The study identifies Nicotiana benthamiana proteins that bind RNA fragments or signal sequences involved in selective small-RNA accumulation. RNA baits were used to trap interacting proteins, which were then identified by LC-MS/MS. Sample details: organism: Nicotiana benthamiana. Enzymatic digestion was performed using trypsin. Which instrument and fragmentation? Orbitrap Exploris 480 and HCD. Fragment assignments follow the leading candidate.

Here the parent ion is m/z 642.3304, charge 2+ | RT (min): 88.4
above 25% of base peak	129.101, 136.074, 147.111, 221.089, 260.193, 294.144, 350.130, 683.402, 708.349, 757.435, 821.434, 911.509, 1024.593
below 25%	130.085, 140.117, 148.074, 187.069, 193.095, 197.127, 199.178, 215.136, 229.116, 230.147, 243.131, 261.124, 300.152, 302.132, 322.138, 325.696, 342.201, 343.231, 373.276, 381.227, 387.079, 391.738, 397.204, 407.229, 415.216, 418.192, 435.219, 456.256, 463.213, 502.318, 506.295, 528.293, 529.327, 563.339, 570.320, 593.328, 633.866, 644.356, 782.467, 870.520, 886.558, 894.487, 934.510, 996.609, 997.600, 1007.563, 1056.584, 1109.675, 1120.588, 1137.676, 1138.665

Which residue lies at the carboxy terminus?
K = lysine.

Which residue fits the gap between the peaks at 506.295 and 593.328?
The gap amounts to 87.033; the matching residue is serine (S) at residue mass 87.032.

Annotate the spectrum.
147.11 y1 +K
294.14 y2 +M(+15.99)
407.23 y3 +I
506.30 y4 +V
593.33 y5 +S
708.35 y6 +D
821.43 y7 +I
934.51 y8 +I
1120.59 y10 +GE
221.09 b2 +YG
350.13 b3 +E
463.21 b4 +I
129.10 y1-H2O
130.09 y1-NH3
230.15 y2-CH4SO
343.23 y3-CH4SO
529.33 y5-CH4SO
644.36 y6-CH4SO
757.44 y7-CH4SO
870.52 y8-CH4SO
1056.58 y10-CH4SO
193.10 a2
322.14 a3
435.22 a4
187.07 int. GE
215.14 int. EI-CO
229.12 int. ID
243.13 int. EI
261.12 int. IM(+15.99)
300.15 int. GEI
302.13 int. DSV
342.20 int. IID
415.22 int. IDSV
136.07 Y immonium

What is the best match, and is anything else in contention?
YGEIIDSVIM(+15.99)K
Confidence: 0.99
Could also be: none close

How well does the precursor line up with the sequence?
The error is -1.3 ppm relative to the theoretical m/z of 642.3312.